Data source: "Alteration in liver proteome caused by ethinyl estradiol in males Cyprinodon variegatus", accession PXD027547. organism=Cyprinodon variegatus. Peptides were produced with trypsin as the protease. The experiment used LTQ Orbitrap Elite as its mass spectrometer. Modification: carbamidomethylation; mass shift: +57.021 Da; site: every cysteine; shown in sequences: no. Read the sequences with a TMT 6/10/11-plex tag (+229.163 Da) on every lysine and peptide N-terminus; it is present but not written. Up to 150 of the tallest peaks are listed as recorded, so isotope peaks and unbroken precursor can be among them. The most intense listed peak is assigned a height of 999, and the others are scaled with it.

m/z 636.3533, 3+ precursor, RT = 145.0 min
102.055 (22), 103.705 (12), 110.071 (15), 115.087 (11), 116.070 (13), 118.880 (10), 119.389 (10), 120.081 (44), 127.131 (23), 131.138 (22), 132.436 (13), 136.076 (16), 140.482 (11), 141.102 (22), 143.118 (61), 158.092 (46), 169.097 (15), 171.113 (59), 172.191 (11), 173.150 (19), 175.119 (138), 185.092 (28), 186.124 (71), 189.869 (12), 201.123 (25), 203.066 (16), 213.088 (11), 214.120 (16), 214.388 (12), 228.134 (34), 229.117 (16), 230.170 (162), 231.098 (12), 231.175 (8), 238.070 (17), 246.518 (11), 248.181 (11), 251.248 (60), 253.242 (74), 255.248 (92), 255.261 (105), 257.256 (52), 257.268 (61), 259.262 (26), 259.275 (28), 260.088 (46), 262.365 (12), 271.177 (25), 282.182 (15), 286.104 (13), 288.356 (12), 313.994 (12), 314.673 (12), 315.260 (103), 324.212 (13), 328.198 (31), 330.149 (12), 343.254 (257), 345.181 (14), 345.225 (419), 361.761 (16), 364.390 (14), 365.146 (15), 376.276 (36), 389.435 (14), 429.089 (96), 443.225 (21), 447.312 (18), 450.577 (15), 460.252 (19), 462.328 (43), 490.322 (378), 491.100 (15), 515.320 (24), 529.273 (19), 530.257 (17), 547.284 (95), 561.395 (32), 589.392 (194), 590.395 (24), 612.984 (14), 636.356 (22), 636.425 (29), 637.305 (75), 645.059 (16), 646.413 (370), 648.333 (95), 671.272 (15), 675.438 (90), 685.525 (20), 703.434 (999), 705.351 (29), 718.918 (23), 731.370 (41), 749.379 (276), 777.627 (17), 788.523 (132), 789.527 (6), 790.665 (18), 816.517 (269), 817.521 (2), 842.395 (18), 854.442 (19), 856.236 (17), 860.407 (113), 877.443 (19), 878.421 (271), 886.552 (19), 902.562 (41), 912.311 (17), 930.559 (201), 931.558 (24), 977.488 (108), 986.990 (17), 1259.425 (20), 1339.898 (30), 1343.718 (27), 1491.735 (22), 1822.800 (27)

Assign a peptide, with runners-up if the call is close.
LFVGGLNVETTSDGLR
Probability correct: 99%
Alternative assignments: -

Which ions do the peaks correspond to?
immonium E at 102.055; immonium F at 120.081; reporter at 127.131; reporter at 131.138; internal-GL-CO at 143.118; y1-NH3 at 158.092; internal-GL at 171.113; y1 at 175.119; internal-NV-CO at 186.124; internal-VE-CO at 201.123; internal-SD at 203.066; internal-ET-H2O at 213.088; internal-NV at 214.120; internal-LN at 228.134; internal-VE at 229.117; cleaved tag at 230.170; internal-ET at 231.098; cleaved tag 13C at 231.175; internal-SDG at 260.088; y2-NH3 at 271.177; a1 at 315.260; y3-NH3 at 328.198; b1 at 343.254; y3 at 345.225; y4-NH3 at 443.225; y4 at 460.252; a2 at 462.328; b2 at 490.322; y5-H2O at 529.273; y5-NH3 at 530.257; y5 at 547.284; a3 at 561.395; b3 at 589.392; b3 13C at 590.395; p+++ at 636.356; b4 at 646.413; y6 at 648.333; a5 at 675.438; b5 at 703.434; y7-H2O at 731.370; y7 at 749.379; a6 at 788.523; a6 13C at 789.527; b6 at 816.517; b6 13C at 817.521; y8-H2O at 860.407; y8 at 878.421; a7 at 902.562; b7 at 930.559; b7 13C at 931.558; y9 at 977.488

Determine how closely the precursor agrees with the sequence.
Calc. m/z 636.3527, error +0.9 ppm.

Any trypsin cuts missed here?
Count: 0.

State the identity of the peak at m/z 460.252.
m/z 460.252 is identified as y4, representing the last 4 residues (DGLR), charge 1+.

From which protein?
RRM domain-containing protein (A0A3Q2DX40), residues 8 to 23.